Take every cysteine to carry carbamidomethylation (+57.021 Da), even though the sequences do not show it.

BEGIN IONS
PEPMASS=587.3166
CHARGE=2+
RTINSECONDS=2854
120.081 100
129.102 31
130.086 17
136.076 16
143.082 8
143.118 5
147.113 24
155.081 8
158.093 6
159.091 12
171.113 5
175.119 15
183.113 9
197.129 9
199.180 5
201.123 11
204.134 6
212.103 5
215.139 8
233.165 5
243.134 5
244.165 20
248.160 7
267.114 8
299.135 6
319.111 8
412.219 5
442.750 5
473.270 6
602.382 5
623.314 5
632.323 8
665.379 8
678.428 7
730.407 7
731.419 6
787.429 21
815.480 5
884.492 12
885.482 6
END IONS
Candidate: AAFPGGSITGAPK
Confidence: 99%
Formula: C53H84N14O16 | Monoisotopic mass: 1172.6190 Da | Precursor mass error: -0.3 ppm | Share of listed intensity explained: 67% | Backbone bonds with an ion: 7 of 12 | Protein match: Aminodeoxychorismate synthase component 1 (pabB, B4EYB9) | Position in protein: 364-376
Fragment annotation: immonium F (120.081); y1-H2O (129.102); y1-NH3 (130.086); b2 (143.082); y1 (147.113); int(PG) (155.081); int(SI-H2O) (183.113); int(IT-H2O) (197.129); int(SI) (201.123); int(PGG) (212.103); int(IT) (215.139); y2 (244.165); int(PGGS) (299.135); int(PGGSI) (412.219); y10^2 (442.750); y5 (473.270); y8 (730.407); y9 (787.429); y10 (884.492)

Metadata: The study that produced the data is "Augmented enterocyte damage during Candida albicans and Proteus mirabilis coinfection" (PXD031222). Species listed for the study: Candida albicans and Proteus mirabilis HI4320. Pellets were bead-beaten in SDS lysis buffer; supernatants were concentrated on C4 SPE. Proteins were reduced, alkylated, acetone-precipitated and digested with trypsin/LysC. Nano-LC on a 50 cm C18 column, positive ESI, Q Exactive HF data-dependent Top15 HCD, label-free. The sample: strain: HI4320; medium: KBM cell culture medium; treatment: none (unconditioned medium); time: 5 h. Enzyme: trypsin. Spectrometer: Q Exactive HF.